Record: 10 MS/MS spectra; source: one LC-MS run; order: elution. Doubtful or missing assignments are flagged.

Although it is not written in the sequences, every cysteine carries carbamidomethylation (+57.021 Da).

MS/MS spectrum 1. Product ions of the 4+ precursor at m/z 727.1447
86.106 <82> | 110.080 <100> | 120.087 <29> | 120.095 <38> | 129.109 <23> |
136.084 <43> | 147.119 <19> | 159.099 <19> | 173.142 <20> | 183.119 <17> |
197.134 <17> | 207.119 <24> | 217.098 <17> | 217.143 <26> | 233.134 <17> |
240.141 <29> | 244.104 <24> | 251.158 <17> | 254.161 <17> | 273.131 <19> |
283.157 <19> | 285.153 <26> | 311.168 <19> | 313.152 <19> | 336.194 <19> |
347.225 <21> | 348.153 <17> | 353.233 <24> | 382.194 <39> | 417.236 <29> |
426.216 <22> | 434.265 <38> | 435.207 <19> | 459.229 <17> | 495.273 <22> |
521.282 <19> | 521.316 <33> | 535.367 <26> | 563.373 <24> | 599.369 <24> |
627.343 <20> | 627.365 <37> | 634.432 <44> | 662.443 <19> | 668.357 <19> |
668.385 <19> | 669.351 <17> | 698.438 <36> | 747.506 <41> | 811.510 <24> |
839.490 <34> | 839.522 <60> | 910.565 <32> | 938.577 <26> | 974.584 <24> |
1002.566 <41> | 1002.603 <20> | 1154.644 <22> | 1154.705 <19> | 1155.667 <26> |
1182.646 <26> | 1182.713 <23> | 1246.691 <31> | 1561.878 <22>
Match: M[Oxidation]LRPLVIYPFHLGVTEAGNLFSSSIK
Estimated confidence: good
Calculated monoisotopic mass: 2904.5572 Da
Bonds covered: 8 of 25
Species: Helicobacter pylori
Fragment annotation:
347.225  y(3) +SIK
434.265  y(4) +S
668.357  y(6) +FS
417.236  b(3) +M[Oxidation]LR
627.365  b(5) +PL
839.522  b(7) +VI
1002.566  b(8) +Y
1246.691  b(10) +PF
938.577  b(8)-CH4SO
233.134  a(2)
599.369  a(5)
974.584  a(8)

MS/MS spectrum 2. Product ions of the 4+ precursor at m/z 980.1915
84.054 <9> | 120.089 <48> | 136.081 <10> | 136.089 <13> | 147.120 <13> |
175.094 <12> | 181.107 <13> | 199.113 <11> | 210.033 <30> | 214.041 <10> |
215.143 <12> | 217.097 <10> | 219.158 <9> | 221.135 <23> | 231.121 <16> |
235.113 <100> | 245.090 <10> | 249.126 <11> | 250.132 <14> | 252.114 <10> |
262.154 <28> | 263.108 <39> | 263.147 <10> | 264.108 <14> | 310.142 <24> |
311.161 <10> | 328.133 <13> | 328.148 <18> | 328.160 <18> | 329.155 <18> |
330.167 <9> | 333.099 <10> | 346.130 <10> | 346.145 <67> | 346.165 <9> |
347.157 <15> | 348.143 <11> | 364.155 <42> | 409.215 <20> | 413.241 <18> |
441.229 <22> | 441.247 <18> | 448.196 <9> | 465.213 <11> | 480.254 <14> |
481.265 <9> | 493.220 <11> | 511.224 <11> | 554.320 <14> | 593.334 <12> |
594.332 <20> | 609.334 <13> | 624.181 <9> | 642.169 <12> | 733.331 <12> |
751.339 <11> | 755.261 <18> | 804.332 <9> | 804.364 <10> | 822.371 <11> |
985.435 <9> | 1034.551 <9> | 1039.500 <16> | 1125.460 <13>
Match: ELQEHNAYASVASGVPAMCDGITQGYEGMELSLFSR
Estimated confidence: tentative
Fragment annotation:
409.215  y(3) +FSR
609.334  y(5) +SL
751.339  b(6)
822.371  b(7) +A
985.435  b(8) +Y
493.220  b(8)^2
310.142  b(5)-H2O^2
733.331  b(6)-H2O
804.364  b(7)-H2O

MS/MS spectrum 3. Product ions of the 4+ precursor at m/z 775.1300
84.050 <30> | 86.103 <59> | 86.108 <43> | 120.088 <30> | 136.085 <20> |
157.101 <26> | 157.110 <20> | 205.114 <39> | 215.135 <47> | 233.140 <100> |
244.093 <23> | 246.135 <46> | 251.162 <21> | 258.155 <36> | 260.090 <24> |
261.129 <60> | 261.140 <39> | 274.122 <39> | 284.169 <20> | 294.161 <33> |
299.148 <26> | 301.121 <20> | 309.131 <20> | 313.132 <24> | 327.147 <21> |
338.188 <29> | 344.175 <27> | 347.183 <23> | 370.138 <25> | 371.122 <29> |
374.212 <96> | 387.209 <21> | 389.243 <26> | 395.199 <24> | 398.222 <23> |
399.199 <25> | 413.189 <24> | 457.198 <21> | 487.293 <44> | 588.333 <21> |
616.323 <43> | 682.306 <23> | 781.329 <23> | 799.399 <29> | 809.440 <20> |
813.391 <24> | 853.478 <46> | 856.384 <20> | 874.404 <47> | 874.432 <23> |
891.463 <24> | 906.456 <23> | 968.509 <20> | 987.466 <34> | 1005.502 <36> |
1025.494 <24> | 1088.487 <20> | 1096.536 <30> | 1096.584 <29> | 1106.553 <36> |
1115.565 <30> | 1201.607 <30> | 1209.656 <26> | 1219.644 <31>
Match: TMPYILEGGSIESDGAGSILTNTQCLLEK
Estimated confidence: tentative
Fragment annotation:
389.243  y(3) +LEK
891.463  y(7)
1005.502  y(8) +N
1106.553  y(9) +T
1219.644  y(10) +L
874.432  y(7)-NH3
1201.607  y(10)-H2O

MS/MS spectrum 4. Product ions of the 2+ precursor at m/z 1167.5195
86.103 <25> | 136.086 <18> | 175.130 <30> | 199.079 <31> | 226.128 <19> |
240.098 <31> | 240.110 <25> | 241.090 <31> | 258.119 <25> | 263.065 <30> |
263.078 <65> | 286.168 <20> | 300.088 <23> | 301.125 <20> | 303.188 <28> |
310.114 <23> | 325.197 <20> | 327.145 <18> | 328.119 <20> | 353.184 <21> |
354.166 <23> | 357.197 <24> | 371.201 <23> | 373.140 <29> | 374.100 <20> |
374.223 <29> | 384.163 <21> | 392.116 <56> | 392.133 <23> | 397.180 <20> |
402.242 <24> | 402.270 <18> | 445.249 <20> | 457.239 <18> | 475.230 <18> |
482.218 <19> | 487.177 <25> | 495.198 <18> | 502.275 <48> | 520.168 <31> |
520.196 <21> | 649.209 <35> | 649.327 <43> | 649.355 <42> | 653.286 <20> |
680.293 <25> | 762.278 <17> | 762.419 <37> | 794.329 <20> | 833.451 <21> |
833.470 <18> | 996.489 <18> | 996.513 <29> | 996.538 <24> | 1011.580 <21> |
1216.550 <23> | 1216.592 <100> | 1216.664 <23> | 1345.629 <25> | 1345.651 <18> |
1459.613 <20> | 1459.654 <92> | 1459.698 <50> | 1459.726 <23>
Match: M[Oxidation]DEQELINEGYYAIFGAAGAR
Estimated confidence: firm
Calculated monoisotopic mass: 2333.0634 Da
Bonds covered: 12 of 20
Species: Helicobacter pylori
Fragment annotation:
445.249  y(5)
502.275  y(6) +G
762.419  y(8) +IF
833.470  y(9) +A
996.538  y(10) +Y
1216.592  y(12) +GY
1345.651  y(13) +E
1459.698  y(14) +N
263.065  b(2) +M[Oxidation]D
392.116  b(3) +E
520.168  b(4) +Q
649.209  b(5) +E
374.100  b(3)-H2O

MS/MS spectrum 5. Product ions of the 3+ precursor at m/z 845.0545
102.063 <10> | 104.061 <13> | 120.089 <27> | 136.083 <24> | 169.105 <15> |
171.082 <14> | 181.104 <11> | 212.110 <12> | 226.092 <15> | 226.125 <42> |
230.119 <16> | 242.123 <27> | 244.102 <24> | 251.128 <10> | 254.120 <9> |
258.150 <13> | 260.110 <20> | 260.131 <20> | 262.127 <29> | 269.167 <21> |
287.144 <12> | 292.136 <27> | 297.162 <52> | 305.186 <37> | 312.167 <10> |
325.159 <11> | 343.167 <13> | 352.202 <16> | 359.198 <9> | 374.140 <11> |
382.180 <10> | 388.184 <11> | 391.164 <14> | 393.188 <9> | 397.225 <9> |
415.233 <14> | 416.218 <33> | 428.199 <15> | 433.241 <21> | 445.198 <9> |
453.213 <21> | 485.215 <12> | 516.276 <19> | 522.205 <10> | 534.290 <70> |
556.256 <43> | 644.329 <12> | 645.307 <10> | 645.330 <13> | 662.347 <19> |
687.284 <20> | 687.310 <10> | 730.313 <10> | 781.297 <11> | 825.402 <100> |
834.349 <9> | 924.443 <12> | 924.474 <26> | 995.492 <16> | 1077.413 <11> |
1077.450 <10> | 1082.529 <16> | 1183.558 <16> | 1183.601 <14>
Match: SSPAGAMGAMFNEVTSAVYQTQGTK
Estimated confidence: good
Calculated monoisotopic mass: 2532.1625 Da
Bonds covered: 10 of 24
Fragment annotation:
305.186  y(3) +GTK
433.241  y(4) +Q
534.290  y(5) +T
662.347  y(6) +Q
825.402  y(7) +Y
924.474  y(8) +V
1082.529  y(10) +SA
1183.601  y(11) +T
343.167  b(4)
730.313  b(9)
415.233  y(4)-H2O
416.218  y(4)-NH3
516.276  y(5)-H2O
644.329  y(6)-H2O
645.330  y(6)-NH3
382.180  b(5)-H2O
453.213  b(6)-H2O
388.184  internal TQGT
391.164  internal FNE
428.199  internal PAGAM
485.215  internal PAGAMG
522.205  internal MFNE

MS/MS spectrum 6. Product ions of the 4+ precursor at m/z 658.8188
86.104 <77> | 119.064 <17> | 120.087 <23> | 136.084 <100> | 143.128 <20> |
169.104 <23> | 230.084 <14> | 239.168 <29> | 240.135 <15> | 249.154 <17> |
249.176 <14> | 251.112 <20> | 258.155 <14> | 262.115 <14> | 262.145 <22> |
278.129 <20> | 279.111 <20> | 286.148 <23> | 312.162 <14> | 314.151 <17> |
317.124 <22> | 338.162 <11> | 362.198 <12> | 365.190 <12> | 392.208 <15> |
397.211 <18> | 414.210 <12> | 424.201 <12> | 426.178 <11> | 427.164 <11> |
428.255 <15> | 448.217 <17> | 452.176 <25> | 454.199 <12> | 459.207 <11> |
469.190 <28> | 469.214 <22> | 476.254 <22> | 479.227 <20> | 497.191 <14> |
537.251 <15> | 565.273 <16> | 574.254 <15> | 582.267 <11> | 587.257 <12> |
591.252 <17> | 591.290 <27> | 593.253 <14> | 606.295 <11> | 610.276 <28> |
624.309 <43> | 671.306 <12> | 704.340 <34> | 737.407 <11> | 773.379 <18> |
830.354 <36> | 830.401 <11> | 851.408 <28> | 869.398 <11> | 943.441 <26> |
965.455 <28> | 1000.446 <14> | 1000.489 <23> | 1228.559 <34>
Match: MNNHLYGLGIDYLYNFIDNSQK
Estimated confidence: good
Calculated monoisotopic mass: 2631.2428 Da
Bonds covered: 11 of 21
Fragment annotation:
362.198  y(3) +SQK
476.254  y(4) +N
704.340  y(6) +ID
851.408  y(7) +F
965.455  y(8) +N
497.191  b(4)
610.276  b(5) +L
830.354  b(7) +YG
943.441  b(8) +L
1000.446  b(9) +G
1228.559  b(11) +ID
574.254  y(5)-NH3
593.253  b(5)-NH3

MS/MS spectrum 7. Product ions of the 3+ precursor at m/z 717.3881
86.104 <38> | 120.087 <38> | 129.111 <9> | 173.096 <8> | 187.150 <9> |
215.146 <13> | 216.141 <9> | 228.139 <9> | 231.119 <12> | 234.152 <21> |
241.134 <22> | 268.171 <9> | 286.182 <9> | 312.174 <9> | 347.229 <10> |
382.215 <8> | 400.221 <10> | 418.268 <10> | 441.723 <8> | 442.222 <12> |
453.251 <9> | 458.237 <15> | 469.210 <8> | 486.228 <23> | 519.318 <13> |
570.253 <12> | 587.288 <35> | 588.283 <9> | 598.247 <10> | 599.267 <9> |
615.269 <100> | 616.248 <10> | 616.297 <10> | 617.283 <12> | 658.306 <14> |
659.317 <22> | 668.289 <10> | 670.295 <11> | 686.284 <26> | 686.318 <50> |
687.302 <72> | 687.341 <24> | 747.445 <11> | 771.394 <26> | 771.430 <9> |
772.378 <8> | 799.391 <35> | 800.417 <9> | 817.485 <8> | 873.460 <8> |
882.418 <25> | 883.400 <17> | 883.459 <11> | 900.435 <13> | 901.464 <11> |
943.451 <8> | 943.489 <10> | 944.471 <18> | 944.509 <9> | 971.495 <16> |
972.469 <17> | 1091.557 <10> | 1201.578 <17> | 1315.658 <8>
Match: REAEEAISAFTLAIETALSK
Estimated confidence: good
Calculated monoisotopic mass: 2149.1267 Da
Bonds covered: 7 of 19
Species: Helicobacter pylori
Fragment annotation:
347.229  y(3) +LSK
418.268  y(4) +A
519.318  y(5) +T
486.228  b(4)
615.269  b(5) +E
686.318  b(6) +A
799.391  b(7) +I
469.210  b(4)-NH3
598.247  b(5)-NH3
668.289  b(6)-H2O
458.237  a(4)
771.394  a(7)

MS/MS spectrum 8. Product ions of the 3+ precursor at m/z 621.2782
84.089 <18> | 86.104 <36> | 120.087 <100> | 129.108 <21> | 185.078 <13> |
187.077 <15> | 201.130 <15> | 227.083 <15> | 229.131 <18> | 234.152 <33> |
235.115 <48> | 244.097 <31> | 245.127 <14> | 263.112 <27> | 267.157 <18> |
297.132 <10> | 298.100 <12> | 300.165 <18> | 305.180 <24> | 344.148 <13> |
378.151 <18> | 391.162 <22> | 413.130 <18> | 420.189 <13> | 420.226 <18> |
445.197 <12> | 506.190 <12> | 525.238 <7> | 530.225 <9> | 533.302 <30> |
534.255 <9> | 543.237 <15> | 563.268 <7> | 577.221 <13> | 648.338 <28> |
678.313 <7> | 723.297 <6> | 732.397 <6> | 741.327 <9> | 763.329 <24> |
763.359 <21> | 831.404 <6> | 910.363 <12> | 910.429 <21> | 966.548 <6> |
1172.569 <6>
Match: DFQDALDFFDDLDASK
Estimated confidence: good
Calculated monoisotopic mass: 1860.8054 Da
Bonds covered: 7 of 15
Fragment annotation:
305.180  y(3) +ASK
533.302  y(5) +LD
763.359  y(7) +DD
910.429  y(8) +F
391.162  b(3) +DFQ
506.190  b(4) +D
577.221  b(5) +A

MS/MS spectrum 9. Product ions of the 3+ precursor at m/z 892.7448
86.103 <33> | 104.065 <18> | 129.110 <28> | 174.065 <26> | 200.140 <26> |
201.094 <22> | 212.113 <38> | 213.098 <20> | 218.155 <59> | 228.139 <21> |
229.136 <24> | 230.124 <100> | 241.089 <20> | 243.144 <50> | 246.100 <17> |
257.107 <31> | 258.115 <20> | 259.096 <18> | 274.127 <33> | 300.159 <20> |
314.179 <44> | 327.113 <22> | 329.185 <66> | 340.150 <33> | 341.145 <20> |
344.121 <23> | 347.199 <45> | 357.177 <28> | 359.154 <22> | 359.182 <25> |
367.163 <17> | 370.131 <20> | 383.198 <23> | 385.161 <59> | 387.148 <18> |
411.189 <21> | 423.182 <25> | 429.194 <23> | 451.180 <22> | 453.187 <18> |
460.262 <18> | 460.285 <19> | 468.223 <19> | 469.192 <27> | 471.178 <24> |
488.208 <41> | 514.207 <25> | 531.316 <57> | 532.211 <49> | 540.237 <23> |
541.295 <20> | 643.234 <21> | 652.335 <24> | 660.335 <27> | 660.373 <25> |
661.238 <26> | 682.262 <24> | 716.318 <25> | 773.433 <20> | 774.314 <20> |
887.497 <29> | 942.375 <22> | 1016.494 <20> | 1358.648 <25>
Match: [Acetyl]-MTQEELDALMNGGDLENLEALEAK
Estimated confidence: good
Calculated monoisotopic mass: 2675.2306 Da
Bonds covered: 9 of 23
Fragment annotation:
218.155  y(2) +AK
347.199  y(3) +E
460.285  y(4) +L
531.316  y(5) +A
660.373  y(6) +E
773.433  y(7) +L
887.497  y(8) +N
532.211  b(4)
661.238  b(5) +E
200.140  y(2)-H2O
329.185  y(3)-H2O
385.161  b(3)-H2O
514.207  b(4)-H2O
643.234  b(5)-H2O
942.375  b(8)-H2O
300.159  internal LDA
344.121  internal NGGD
357.177  internal LEN

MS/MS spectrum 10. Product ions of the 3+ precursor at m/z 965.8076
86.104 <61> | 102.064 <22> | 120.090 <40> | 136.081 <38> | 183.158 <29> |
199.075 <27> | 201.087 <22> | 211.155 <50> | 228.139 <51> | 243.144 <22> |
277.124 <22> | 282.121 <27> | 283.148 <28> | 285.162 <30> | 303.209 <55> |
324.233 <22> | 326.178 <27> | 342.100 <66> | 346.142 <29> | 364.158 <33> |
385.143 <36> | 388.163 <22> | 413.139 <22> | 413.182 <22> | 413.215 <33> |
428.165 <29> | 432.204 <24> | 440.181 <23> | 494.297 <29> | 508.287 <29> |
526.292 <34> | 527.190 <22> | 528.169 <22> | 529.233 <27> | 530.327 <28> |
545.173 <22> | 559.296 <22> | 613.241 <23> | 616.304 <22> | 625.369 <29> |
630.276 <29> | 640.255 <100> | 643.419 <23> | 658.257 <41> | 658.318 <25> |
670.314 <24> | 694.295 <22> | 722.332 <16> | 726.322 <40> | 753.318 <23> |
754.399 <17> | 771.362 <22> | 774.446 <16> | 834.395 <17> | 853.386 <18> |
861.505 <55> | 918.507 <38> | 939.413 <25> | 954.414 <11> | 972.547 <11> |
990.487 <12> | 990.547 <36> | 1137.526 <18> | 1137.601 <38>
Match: EDDANLLVSDPLLAEYFESMLNLGVK
Estimated confidence: good
Calculated monoisotopic mass: 2894.4259 Da
Bonds covered: 8 of 25
Species: Helicobacter pylori
Fragment annotation:
530.327  y(5)
643.419  y(6) +L
774.446  y(7) +M
990.547  y(9) +ES
1137.601  y(10) +F
545.173  b(5)
658.257  b(6) +L
771.362  b(7) +L
342.100  b(3)-H2O
640.255  b(6)-H2O
853.386  b(8)-NH3
630.276  a(6)
440.181  internal EYF

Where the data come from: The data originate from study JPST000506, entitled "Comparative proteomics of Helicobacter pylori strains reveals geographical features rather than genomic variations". The sample: organism: Helicobacter pylori. The sample was digested using trypsin.